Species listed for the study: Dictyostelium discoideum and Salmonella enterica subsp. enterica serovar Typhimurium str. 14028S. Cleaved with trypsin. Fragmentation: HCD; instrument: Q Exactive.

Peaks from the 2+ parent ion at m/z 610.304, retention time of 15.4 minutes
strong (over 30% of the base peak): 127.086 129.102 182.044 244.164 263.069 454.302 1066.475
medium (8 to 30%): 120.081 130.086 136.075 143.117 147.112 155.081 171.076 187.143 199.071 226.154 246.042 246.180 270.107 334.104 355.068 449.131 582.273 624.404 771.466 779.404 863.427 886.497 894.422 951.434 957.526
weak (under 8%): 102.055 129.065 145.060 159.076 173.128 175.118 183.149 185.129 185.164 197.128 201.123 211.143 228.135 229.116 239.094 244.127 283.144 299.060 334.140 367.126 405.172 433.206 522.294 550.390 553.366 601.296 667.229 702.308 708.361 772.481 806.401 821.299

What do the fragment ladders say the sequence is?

Precursor record: m/z 610.304 | charge 2+ | neutral mass 1218.593 Da.

y series, reading in from the C-terminus, initial value water plus a proton (19.018):
y1 147.112: +128.094 = K
y2 244.164: +97.052 = P
y4 454.302: +210.138 = a gap consistent with L/I + P
y5 553.366: +99.064 = V
y6 624.404: +71.038 = A
y7 771.466: +147.062 = F
y8 886.497: +115.031 = D
y9 957.526: +71.029 = A
MH+ minus the last y ion: 262.07 = a gap consistent with D + M(+15.99), or M + M

b series, read from the N-terminus, beginning at a proton (1.007):
b2 263.069: +262.062 = a gap consistent with D + M(+15.99), or M + M
b3 334.104: +71.035 = A
b4 449.131: +115.027 = D
b6 667.229: +218.098 = a gap consistent with A + F

Result: (262.062 Da)ADFAV(210.138 Da)PK, incomplete where a mass is shown.

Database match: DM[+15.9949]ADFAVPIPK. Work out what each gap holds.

DM[+15.9949] weighs 262.062, for the gap of 262.062.
PI weighs 210.137, for the gap of 210.138.
The whole peptide comes to 1218.595 Da, against 1218.593 measured.

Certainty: almost certain
Assigned peaks: {"immonium F": 120.081, "y1-18": 129.102, "y1-17": 130.086, "y1": 147.112, "b2-64": 199.071, "y2-18": 226.154, "y2": 244.164, "b2": 263.069, "b3-64": 270.107, "b3": 334.104, "int. ADF": 334.140, "int. ADFA": 405.172, "int. DFAV": 433.206, "b4": 449.131, "y4": 454.302, "y5": 553.366, "precursor-18^2": 601.296, "y6": 624.404, "b6": 667.229, "b7-64": 702.308, "y7": 771.466, "y8": 886.497, "y9": 957.526}